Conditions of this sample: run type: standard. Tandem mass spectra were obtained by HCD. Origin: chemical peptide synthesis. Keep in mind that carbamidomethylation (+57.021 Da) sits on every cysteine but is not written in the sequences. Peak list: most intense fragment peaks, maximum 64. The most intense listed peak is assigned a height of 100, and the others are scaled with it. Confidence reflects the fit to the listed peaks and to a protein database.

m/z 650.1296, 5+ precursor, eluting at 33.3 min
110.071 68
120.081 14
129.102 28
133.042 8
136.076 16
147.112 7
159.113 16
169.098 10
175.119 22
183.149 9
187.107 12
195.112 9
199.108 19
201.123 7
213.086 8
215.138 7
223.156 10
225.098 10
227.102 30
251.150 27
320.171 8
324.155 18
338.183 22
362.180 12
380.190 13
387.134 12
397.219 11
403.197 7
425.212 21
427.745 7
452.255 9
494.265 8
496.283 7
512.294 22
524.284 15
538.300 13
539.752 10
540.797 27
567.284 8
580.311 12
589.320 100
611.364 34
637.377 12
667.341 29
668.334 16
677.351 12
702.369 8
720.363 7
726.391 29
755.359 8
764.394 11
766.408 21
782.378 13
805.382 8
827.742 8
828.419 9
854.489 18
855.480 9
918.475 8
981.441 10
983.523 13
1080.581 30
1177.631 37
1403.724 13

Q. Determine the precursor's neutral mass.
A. 3245.612 Da, from (m/z − 1.00728) × 5.

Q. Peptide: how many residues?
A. Residue count: 29.

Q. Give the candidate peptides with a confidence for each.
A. {"VSSLHLEPPETGVSHLCPEPPEKDVSHLR": "99%"}

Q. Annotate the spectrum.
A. 175.119 = y_1 +R, 512.294 = y_4 +SHL, 611.364 = y_5 +V, 726.391 = y_6 +D, 854.489 = y_7 +K, 427.745 = y_7^2, 983.523 = y_8 +E, 1080.581 = y_9 +P, 540.797 = y_9^2, 1177.631 = y_10 +P, 589.320 = y_10^2, 1403.724 = y_12 +PE, 702.369 = y_12^2, 782.378 = y_13^2 +C, 667.341 = y_17^3, 827.742 = y_22^3, 187.107 = b_2 +VS, 524.284 = b_5 +SLH, 637.377 = b_6 +L, 766.408 = b_7 +E, 580.311 = y_10-18^2, 169.098 = b_2-18, 159.113 = a_2, 195.112 = int. PP, 199.108 = int. EP-28, 201.123 = int. SL, 223.156 = int. LH-28, 225.098 = int. SH, 227.102 = int. EP, 251.150 = int. LH, 320.171 = int. SLH-18, 324.155 = int. EPP, 338.183 = int. SLH, 362.180 = int. HLE-18, 380.190 = int. HLE, 387.134 = int. CPE, 425.212 = int. SSLH, 110.071 = Imm-H, 133.042 = Imm-C(cam)

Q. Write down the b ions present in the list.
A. b2, b5, b6 and b7.

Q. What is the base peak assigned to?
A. The peak at m/z 589.320 comes from y_10^2, that is, the last 10 residues (PPEKDVSHLR), charge 2+.

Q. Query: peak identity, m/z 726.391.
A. m/z 726.391 is y_6: the last 6 residues (DVSHLR), charge 1+.

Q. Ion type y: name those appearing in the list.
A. y1, y4, y5, y6, y7, y8, y9, y10, y12, y13, y17 and y22.